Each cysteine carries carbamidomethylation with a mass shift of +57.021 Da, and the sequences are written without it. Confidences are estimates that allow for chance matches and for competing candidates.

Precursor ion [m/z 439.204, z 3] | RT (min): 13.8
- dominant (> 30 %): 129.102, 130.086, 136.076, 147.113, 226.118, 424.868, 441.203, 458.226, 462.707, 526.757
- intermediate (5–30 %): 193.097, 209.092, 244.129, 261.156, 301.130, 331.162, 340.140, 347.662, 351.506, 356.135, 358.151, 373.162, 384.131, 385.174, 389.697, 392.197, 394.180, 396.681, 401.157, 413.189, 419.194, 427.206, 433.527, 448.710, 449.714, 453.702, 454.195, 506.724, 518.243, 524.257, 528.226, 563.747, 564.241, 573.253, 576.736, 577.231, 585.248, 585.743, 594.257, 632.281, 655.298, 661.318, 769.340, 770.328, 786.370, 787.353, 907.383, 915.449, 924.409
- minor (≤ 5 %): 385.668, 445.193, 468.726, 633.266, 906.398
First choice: (+43.01)-GYHHRTEMNK [high]
Elemental formula: C54H82N20O17S
Protein's organism: Trichoplusia ni
Residues the ladder does not order: G1-Y2, T6-E7
Marked peaks: 136.076 = imm Y; 129.102 = y1-18; 458.226 = y7^2+; 462.707 = b7^2+; 130.086 = y1-17; 526.757 = y8^2+; 147.113 = y1; 351.506 = y8^3+; 454.195 = b7-17^2+; 453.702 = b7-18^2+; 449.714 = y7-17^2+; 518.243 = y8-17^2+; 524.257 = internal HRTE; 433.527 = parent-17^3+; 401.157 = b3; 915.449 = y7; 261.156 = y2; 301.130 = internal YH; 528.226 = b8^2+; 585.248 = b9^2+; 924.409 = b7; 389.697 = y6^2+; 907.383 = b7-17; 576.736 = b9-17^2+; 373.162 = a3; 347.662 = b5^2+; 244.129 = y2-17; 392.197 = y3; 906.398 = b7-18

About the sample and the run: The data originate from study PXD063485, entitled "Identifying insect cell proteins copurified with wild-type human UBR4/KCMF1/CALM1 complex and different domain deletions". The sample originates from Trichoplusia ni. Proteolysis: trypsin. Acquisition: HCD on Orbitrap Exploris 480.